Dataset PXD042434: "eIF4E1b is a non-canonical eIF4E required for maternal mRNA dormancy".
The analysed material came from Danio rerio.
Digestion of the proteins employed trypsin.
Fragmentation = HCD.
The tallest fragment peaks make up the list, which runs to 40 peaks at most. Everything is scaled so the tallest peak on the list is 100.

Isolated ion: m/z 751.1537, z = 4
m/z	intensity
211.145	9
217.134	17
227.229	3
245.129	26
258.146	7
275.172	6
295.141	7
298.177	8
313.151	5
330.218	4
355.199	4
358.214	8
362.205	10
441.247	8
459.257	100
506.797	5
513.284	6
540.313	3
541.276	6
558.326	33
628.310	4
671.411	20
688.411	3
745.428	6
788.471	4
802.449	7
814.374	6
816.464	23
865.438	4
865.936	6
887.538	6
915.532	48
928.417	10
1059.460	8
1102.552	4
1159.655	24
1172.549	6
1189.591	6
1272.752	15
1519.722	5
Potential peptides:
  KIGFEIGAVPFIPISGWSGENMIVPSQK (0.99)
Modified residues: none | Monoisotopic mass: 3000.5783 Da | Precursor mass error: +2.5 ppm | Explained intensity: 88% | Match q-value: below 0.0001 | From protein: Elongation factor 1-alpha (eef1a1l3, Q7ZWA1) | Location: 205-232 | Taxon: Danio rerio | Measured neutral mass: 3000.586 Da
Annotated peaks:
275.172,y2
362.205,y3
459.257,y4
558.326,y5
671.411,y6
802.449,y7
1102.552,y10
1189.591,y11
1519.722,y14
865.438,y16^2
688.411,b6
745.428,b7
816.464,b8
915.532,b9
506.797,b10^2
1159.655,b11
258.146,y2-NH3
441.247,y4-H2O
540.313,y5-H2O
788.471,a8
887.538,a9
211.145,IP internal
217.134,PF-CO internal
245.129,PF internal
295.141,PSQ-H2O internal
298.177,PIS internal
313.151,PSQ internal
355.199,PISG internal
358.214,PFI internal
541.276,PISGW internal
628.310,PISGWS internal
865.936,y16^2 13C